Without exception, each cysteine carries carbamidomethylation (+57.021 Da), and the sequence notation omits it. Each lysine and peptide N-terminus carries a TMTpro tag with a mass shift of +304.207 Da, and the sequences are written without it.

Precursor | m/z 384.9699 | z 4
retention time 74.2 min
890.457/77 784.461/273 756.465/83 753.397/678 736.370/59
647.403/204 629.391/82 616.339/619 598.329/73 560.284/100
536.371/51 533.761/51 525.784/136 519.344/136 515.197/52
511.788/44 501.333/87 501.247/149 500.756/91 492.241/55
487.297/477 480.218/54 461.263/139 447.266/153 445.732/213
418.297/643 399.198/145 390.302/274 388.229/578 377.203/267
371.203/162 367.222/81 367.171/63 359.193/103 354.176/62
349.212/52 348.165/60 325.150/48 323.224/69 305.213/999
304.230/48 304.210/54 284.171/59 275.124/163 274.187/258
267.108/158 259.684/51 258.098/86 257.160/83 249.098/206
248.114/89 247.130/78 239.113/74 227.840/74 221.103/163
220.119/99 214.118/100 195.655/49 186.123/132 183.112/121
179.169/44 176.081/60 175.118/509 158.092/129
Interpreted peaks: y(1) at 175.118, y(2) at 274.187, y(3) at 388.229, y(4) at 487.297, y(5) at 616.339, y(6) at 753.397, y(6)++ at 377.203, y(7) at 890.457, y(7)++ at 445.732, y(9)++ at 560.284, b(1) at 418.297, b(2) at 519.344, b(3) at 647.403, b(4) at 784.461, b(5)++ at 461.263, b(6)++ at 525.784, y(1)-NH3 at 158.092, y(2)-NH3 at 257.160, y(3)-NH3 at 371.203, y(5)-H2O at 598.329, y(6)-NH3 at 736.370, y(8)-H2O++ at 500.756, y(8)-NH3++ at 501.247, b(2)-H2O at 501.333, b(3)-H2O at 629.391, a(1) at 390.302, a(4) at 756.465, internal VN-CO at 186.123, internal VN at 214.118, internal HE-CO at 239.113, internal HH-CO at 247.130, internal HE-H2O at 249.098, internal HE at 267.108, internal HH at 275.124, internal TQH at 367.171, internal HEVN at 480.218, tag ion at 305.213
Match: LTQHHEVNVR
Certainty: near certain
PTMs: only the fixed ones
Chemical formula: C60[13C]7H110N20[15N]2O19
Cleavages seen: 9 of 9
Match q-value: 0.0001
Taxon: Homo sapiens
Order not shown by the fragments: none

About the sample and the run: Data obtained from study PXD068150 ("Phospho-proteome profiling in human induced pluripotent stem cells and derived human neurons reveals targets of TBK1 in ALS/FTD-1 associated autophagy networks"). Sample: Homo sapiens. The sample: method: TMTpro 18-plex, Orbitrap HCD MS2. Digestion of the proteins employed trypsin. Precursors were fragmented using HCD.